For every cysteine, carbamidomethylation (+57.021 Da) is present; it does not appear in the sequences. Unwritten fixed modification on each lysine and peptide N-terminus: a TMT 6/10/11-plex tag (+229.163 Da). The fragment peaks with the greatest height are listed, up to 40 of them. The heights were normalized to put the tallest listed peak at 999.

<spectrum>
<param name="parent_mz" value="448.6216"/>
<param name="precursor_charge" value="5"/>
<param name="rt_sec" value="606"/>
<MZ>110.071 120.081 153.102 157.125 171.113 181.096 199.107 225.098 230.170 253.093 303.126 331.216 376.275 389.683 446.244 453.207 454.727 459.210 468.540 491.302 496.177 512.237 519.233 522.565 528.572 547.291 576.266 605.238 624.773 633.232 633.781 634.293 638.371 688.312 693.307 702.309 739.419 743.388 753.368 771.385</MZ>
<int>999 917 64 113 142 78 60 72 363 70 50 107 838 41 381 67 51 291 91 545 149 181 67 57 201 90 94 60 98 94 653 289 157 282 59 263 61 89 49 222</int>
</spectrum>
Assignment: TDTSHHDQDHPTFN(deam)K
Certainty: very high
Alternative assignments: none close
Matched intensity: 80%
Bond coverage: 13 of 14
Species: Homo sapiens
Fragment ions: 376.275 = y1, 491.302 = y2, 638.371 = y3, 739.419 = y4, 331.216 = b1, 446.244 = b2, 547.291 = b3, 771.385 = b5, 454.727 = b6^2, 512.237 = b7^2, 576.266 = b8^2, 633.781 = b9^2, 702.309 = b10^2, 468.540 = b10^3, 753.368 = b5-18, 624.773 = b9-18^2, 693.307 = b10-18^2, 743.388 = a5, 171.113 = int(PT-28), 181.096 = int(PT-18), 199.107 = int(PT), 225.098 = int(SH), 253.093 = int(HD), 496.177 = int(HDQD), 110.071 = H immonium, 120.081 = F immonium, 230.170 = whole tag

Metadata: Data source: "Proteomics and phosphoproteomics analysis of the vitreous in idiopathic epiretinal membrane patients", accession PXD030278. organism=Homo sapiens. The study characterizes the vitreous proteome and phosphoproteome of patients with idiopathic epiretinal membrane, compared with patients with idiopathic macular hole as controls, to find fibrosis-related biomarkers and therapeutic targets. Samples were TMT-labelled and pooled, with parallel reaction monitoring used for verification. Sample details: material: vitreous humor. Protein digestion was performed with trypsin. Instrument: Orbitrap Exploris 480, HCD.